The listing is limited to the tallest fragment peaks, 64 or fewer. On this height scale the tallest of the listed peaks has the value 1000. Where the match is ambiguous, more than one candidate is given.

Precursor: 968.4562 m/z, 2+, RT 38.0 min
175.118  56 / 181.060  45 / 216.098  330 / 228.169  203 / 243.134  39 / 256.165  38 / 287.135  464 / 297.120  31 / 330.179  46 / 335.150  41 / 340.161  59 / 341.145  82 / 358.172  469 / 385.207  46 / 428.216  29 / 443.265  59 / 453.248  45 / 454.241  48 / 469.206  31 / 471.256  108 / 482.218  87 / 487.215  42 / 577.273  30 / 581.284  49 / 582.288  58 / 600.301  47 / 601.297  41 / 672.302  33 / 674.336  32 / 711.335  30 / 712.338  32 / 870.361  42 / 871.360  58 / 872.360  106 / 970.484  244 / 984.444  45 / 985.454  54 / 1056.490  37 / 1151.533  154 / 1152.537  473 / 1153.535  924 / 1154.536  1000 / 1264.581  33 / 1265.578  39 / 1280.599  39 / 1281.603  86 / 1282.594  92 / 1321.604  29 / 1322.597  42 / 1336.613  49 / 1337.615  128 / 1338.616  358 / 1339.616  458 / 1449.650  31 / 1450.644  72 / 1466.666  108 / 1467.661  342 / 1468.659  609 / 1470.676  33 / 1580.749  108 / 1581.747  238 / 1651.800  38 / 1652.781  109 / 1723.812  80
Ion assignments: 175.118: y1 +R | 335.150: y2 +C(cam) | 482.218: y3 +F | 581.284: y4 +V | 870.361: y6 +C(cam)E | 1151.533: y9 +PAL | 1336.613: y11 +GQ | 216.098: b2 +SQ | 287.135: b3 +A | 358.172: b4 +A | 471.256: b5 +I | 600.301: b6 +E | 340.161: b4-H2O | 341.145: b4-NH3 | 453.248: b5-H2O | 582.288: b6-H2O | 1337.615: b13-H2O | 330.179: a4 | 443.265: a5 | 256.165: int AAI | 385.207: int AAIE | 428.216: int IEGQ
Top hit: SQAAIEGQPALC(cam)EVFC(cam)R (confident)
Mods: carbamidomethylation on C12 and carbamidomethylation on C16; Chemical formula: C81H130N24O27S2; Calculated mass: 1934.8979 Da; Precursor error: -0.0 ppm; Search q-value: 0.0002

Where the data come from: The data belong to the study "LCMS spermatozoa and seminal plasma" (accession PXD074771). Organism: Equus caballus. The sample: material: seminal plasma. The protein sample was treated with trypsin for digestion. Setup: Q Exactive HF, HCD.